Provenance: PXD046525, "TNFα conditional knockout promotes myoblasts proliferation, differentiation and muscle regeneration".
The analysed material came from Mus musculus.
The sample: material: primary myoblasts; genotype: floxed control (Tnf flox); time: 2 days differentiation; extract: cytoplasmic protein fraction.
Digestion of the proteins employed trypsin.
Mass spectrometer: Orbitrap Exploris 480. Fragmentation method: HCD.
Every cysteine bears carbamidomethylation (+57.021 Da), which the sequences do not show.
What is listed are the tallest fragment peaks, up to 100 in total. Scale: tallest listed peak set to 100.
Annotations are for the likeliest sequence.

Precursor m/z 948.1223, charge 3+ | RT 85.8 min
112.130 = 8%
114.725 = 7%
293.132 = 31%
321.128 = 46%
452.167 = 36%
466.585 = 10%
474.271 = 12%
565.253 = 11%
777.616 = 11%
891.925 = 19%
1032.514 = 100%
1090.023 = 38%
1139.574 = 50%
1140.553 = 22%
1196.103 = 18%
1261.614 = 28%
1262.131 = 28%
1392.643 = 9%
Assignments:
y4 474.27
y17(2+) 891.93
y20(2+) +PAI 1032.51
y21(2+) +D 1090.02
y22(2+) +V 1139.57
y23(2+) +I 1196.10
y24(2+) +M 1261.61
b2 +(+26)-YM 321.13
b3 +M 452.17
b4 +I 565.25
a2 293.13
ID: (+26)-YMMIVDPAISSAGPAGSYRPYDEGLR (40%); else another sequence or form (60%)
Neutral mass: 2841.345 Da